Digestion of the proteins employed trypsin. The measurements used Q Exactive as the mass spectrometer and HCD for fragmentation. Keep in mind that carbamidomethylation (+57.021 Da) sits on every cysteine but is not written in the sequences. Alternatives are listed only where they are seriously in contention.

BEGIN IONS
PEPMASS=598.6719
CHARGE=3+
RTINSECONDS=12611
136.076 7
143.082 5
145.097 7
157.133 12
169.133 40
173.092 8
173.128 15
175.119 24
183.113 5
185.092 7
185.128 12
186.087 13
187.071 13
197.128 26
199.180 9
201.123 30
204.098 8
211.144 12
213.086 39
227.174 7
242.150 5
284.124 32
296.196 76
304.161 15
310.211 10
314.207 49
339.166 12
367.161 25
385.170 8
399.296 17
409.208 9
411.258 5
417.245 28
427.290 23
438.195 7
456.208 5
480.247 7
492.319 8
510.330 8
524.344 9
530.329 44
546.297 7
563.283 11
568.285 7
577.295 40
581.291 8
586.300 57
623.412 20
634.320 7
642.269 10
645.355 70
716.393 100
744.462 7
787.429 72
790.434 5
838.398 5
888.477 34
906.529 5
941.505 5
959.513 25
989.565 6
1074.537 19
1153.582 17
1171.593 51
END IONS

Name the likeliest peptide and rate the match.
  LSILPVPDATAADLLER	0.99

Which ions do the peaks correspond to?
716.393 y6; 296.196 b3-H2O; 787.429 y7; 645.355 y5; 586.300 y11^2+; 1171.593 y11; 314.207 b3; 530.329 y4; 169.133 int PV-CO; 577.295 y11-H2O^2+; 213.086 int PD; 888.477 y8; 284.124 int PDA; 201.123 b2; 417.245 y3; 197.128 int PV; 959.513 y9; 175.119 y1; 427.290 b4; 623.412 b6; 1074.537 y10; 399.296 a4; 1153.582 y11-H2O; 173.128 a2; 304.161 y2; 187.071 int DA; 211.144 int LP; 310.211 int LPV; 524.344 b5; 409.208 int PVPD; 199.180 int IL-CO; 385.170 int PDAT; 173.092 int AT; 581.291 int PVPDAT; 227.174 int IL; 185.092 int PD-CO; 145.097 int AT-CO; 480.247 int PVPDA; 989.565 b10-H2O; 456.208 int PDATA; 906.529 b9; 941.505 y9-H2O; 183.113 b2-H2O; 143.082 int AA; 411.258 int SILP

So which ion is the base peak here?
m/z 716.393 = y6; the last 6 residues (ADLLER), charge 1+.

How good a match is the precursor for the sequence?
The m/z calculates to 598.6718, so the error is +0.2 ppm.

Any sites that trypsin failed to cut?
No site was missed.

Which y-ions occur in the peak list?
y1, y2, y3, y4, y5, y6, y7, y8, y9, y10 and y11.